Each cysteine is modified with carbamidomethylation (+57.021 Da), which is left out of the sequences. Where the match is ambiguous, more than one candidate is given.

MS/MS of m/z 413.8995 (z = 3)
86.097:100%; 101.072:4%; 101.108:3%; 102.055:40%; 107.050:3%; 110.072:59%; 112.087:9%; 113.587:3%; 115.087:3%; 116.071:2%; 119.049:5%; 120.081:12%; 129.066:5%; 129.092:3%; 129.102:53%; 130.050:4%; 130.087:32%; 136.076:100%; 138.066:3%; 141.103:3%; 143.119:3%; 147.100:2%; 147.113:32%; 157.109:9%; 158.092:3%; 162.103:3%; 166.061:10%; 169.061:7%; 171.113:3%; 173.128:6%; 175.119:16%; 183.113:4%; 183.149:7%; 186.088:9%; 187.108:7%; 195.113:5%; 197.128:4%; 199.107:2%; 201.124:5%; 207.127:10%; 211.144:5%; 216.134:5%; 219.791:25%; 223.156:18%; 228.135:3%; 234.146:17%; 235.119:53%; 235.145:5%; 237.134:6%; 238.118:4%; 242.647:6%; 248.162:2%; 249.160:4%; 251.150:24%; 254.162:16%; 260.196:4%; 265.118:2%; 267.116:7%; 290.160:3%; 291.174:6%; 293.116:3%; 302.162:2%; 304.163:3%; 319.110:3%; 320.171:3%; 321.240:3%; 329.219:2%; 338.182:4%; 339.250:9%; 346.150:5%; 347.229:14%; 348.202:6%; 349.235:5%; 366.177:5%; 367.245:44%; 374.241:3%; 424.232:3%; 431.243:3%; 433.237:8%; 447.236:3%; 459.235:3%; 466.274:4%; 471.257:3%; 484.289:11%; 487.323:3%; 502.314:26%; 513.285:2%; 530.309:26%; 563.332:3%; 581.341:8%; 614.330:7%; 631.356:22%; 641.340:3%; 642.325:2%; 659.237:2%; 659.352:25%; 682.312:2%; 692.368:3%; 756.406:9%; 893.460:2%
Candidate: RPLYEPHLSK
Match probability: 99%
Not ruled out: none found
Mods: none; Molecular formula: C57H90N16O15; Error: -0.4 ppm; Share of listed intensity explained: 78%; Source protein: Exosome complex exonuclease RRP44 (PF3D7_1359300, Q8IDB6); Position in protein: 279-288
Peak assignments:
86.097	imm. L/I
101.108	imm. K
102.055	imm. E
110.072	imm. H
112.087	imm. R-17
129.102	y1-18
130.087	y1-17
136.076	imm. Y
147.113	y1
173.128	internal LS-28
175.119	b3-18^2
183.113	internal LS-18
183.149	internal PL-28
201.124	internal LS
211.144	internal PL
216.134	y2-18
223.156	internal HL-28
234.146	y2
235.119	internal PH
237.134	b2-17
242.647	y4^2
251.150	internal HL
254.162	b2
265.118	internal YE-28
291.174	y5^2
293.116	internal YE
320.171	internal HLS-18
329.219	y3-18
338.182	internal HLS
339.250	a3
347.229	y3
348.202	internal PHL
349.235	b3-18
367.245	b3
447.236	b7^2
466.274	y4-18
484.289	y4
502.314	a4
513.285	b4-17
530.309	b4
563.332	y5-18
581.341	y5
631.356	a5
641.340	b5-18
642.325	b5-17
659.352	b5
692.368	y6-18
756.406	b6
893.460	b7

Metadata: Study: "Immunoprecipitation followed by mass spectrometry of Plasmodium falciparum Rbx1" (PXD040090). The sample was taken from Plasmodium falciparum 3D7. Recorded for this sample: genotype: episomal PfRbx1-myc expression; treatment: Myc-Trap immunoprecipitation; extract: anti-Myc immunoprecipitate eluate. Peptides were generated by digestion with trypsin. How were the spectra acquired? On Q Exactive HF, using HCD.